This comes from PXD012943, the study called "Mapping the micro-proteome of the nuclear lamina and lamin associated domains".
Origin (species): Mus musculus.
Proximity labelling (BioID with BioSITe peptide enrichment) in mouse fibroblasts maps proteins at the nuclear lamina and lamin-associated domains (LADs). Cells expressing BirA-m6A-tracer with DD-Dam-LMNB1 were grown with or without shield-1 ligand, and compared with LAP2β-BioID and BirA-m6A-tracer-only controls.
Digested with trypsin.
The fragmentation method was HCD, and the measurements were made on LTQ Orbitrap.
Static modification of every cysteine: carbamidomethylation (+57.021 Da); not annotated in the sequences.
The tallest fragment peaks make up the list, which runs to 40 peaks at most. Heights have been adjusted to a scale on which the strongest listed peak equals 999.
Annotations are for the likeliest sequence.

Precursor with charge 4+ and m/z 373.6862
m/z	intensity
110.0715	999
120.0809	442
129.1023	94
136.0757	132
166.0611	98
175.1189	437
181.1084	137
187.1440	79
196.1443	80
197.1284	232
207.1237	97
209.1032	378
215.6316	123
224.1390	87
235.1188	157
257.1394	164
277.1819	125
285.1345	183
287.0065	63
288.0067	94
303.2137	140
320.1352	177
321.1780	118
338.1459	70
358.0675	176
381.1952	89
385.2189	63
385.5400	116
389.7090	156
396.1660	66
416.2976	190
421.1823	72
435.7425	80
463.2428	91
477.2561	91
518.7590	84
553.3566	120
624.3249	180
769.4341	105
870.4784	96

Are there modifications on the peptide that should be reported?
No.

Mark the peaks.
y1 +R = 175.12, y4 2+ +FYR = 321.18, y5 2+ +H = 389.71, y6 2+ +F = 463.24, b2 +HA = 209.10, b3 +E = 338.15, y3-NH3 = 477.26, y4-NH3 = 624.32, y5-NH3 2+ = 381.20, y7-NH3 2+ = 518.76, b3-H2O = 320.14, b4-H2O = 421.18, a2 = 181.11, int(FH-CO) = 257.14, int(FH) = 285.13, immonium H = 110.07, immonium F = 120.08, immonium Y = 136.08

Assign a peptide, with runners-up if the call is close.
- HAETQFHFYRR (almost certain, 99%)
Further peaks fit a co-eluting peptide: QLPHFTSEHIKR, charge 4, m/z 373.96; its peaks: y2 = 303.21, y3 = 416.30, y4 = 553.36, y6 = 769.43, y7 = 870.48